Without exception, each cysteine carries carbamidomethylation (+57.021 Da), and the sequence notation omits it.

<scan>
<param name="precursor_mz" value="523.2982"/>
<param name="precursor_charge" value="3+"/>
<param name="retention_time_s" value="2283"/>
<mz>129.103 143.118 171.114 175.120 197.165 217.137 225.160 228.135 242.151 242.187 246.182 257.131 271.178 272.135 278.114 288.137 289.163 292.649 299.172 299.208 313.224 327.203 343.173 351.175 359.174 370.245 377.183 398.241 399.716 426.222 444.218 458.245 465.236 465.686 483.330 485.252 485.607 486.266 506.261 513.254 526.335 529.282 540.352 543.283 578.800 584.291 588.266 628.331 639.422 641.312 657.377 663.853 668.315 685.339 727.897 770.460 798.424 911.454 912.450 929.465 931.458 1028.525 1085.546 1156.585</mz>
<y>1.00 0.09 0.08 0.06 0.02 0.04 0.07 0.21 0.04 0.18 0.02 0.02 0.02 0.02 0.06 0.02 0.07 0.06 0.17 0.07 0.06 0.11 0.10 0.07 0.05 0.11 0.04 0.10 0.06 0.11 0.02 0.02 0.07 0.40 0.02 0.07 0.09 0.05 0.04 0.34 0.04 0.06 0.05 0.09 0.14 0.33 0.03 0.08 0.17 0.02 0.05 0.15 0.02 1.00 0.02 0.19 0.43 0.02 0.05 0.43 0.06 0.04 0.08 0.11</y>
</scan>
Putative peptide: LKAVAGVMITASHNR (99%)
Modifications: none
Formula: C67H118N22O19S
Calculated mass: 1566.8664 Da
Precursor error: +4.0 ppm
Explained intensity: 70%
Bonds covered: 14 of 14
Source protein: Glucose 1,6-bisphosphate synthase (PGM2L1, Q6PCE3)
Protein positions: 164-178
Species: Homo sapiens
Matched peaks: int AV-CO = 143.118, int AV = 171.114, y1 = 175.120, b2-NH3 = 225.160, int VAG = 228.135, int AVA = 242.151, b2 = 242.187, y4++ = 257.131, y2-NH3 = 272.135, int GVM = 288.137, y2 = 289.163, y5++ = 292.649, int AVAG = 299.172, int KAV = 299.208, b3 = 313.224, int VAGV = 327.203, y6++ = 343.173, int AGVM = 359.174, int KAVA = 370.245, y7++ = 399.716, y3 = 426.222, y8++ = 465.236, b5 = 483.330, y9-NH3++ = 506.261, y4 = 513.254, b6 = 540.352, y10++ = 543.283, y11++ = 578.800, y5 = 584.291, y12++ = 628.331, b7 = 639.422, y13++ = 663.853, y6-NH3 = 668.315, y6 = 685.339, y14++ = 727.897, b8 = 770.460, y7 = 798.424, y8-H2O = 911.454, y8 = 929.465, y9 = 1028.525, y10 = 1085.546, y11 = 1156.585

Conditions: In terms of species, the sample is from Homo sapiens. The peptides result from digestion with trypsin. Fragmentation was carried out by HCD.